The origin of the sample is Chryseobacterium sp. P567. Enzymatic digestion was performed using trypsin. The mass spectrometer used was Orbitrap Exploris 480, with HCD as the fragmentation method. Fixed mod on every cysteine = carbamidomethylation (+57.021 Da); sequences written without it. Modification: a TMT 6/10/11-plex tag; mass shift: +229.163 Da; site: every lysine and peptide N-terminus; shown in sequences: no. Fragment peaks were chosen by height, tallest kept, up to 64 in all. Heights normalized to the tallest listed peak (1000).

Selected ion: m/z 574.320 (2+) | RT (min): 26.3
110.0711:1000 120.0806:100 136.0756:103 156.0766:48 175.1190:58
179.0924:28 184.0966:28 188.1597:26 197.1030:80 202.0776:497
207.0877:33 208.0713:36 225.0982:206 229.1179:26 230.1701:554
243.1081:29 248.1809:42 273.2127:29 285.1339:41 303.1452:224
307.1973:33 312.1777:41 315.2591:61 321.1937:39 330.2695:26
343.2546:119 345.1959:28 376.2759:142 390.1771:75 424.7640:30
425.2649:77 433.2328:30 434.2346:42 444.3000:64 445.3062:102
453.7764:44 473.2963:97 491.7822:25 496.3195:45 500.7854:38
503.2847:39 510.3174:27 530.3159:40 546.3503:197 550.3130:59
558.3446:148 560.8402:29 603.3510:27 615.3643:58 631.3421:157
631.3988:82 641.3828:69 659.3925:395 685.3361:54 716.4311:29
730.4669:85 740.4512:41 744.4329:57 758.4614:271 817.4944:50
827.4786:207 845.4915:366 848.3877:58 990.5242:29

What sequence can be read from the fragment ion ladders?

The precursor sits at m/z 574.320 with charge 2+, so the neutral mass is 1146.625 Da.

b ions read from the N-terminal end; the starting point is a proton (1.007):
b1 343.2546: +342.2473 = L/I with the terminal +229.16
b2 444.3000: +101.0454 = T
b3 558.3446: +114.0446 = N
b4 659.3925: +101.0479 = T
b5 758.4614: +99.0689 = V
b6 845.4915: +87.0301 = S
Beyond the last b ion, up to the whole peptide (MH+, less water): 284.13 = perhaps F + H (order unknown)

The steps fix LTNTVS{284.13}, where a mass stands for residues that they leave open. Mass does not tell L from I, so L stands for either.

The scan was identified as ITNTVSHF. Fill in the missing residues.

284.13 Da is HF, whose residues add up to 284.127.
Total: 1146.624 Da calculated, 1146.625 Da from the precursor.

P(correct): 99%
Annotation: 110.0711 immonium H | 120.0806 immonium F | 197.1030 internal SH-CO | 207.0877 internal SH-H2O | 225.0982 internal SH | 230.1701 whole tag | 285.1339 y2-H2O | 303.1452 y2 | 315.2591 a1 | 343.2546 b1 | 390.1771 y3 | 444.3000 b2 | 491.7822 b7++ | 558.3446 b3 | 631.3988 a4 | 641.3828 b4-H2O | 659.3925 b4 | 730.4669 a5 | 740.4512 b5-H2O | 758.4614 b5 | 817.4944 a6 | 827.4786 b6-H2O | 845.4915 b6